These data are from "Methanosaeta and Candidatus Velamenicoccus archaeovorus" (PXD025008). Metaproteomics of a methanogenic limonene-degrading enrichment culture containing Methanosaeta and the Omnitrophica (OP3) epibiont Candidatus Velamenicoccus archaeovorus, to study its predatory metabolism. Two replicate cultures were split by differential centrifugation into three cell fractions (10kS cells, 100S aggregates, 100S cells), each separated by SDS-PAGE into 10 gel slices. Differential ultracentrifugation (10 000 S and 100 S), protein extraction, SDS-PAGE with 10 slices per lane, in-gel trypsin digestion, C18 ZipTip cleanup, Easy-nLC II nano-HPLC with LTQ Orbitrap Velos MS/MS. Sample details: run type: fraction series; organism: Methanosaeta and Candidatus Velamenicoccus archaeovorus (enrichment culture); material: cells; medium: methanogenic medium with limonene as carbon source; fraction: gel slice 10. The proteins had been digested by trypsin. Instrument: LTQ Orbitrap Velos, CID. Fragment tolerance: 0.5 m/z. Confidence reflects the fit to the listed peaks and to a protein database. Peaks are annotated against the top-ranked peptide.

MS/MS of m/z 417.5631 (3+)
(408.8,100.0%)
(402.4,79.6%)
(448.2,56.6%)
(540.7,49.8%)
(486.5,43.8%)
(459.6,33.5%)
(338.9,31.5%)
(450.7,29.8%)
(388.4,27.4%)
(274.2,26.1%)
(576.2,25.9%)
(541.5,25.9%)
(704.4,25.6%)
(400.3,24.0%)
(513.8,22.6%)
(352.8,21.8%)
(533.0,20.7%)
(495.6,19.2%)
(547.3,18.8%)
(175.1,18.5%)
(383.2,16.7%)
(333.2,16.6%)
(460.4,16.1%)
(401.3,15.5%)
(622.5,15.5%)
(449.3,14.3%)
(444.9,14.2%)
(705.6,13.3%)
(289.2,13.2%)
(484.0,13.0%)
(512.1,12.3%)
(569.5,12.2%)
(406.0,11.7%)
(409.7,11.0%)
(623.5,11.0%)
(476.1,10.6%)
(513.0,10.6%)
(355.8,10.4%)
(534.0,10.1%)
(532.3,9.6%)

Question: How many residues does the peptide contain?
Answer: 11 residues in total.

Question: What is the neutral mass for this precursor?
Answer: First m/z − 1.00728, then × 3: 1249.667 Da.

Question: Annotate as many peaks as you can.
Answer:
175.1 → y1
274.2 → y5 2+
333.2 → y3
352.8 → b6 2+
355.8 → y6 2+
400.3 → a4
402.4 → b7 2+
448.2 → y4
449.3 → y4 isotope
459.6 → b8 2+
540.7 → y9 2+
547.3 → y5
704.4 → b6
705.6 → b6 isotope

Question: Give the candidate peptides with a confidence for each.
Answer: GIKEIYVDGTR
Estimated confidence: very high, 99%

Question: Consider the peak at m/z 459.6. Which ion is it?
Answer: The annotation at m/z 459.6 is b8 2+, which stands for the first 8 residues (GIKEIYVD), charge 2+.

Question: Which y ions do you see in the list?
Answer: y1, y3, y4, y5, y6 and y9.

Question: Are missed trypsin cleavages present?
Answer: Yes: after K3 (1 in all).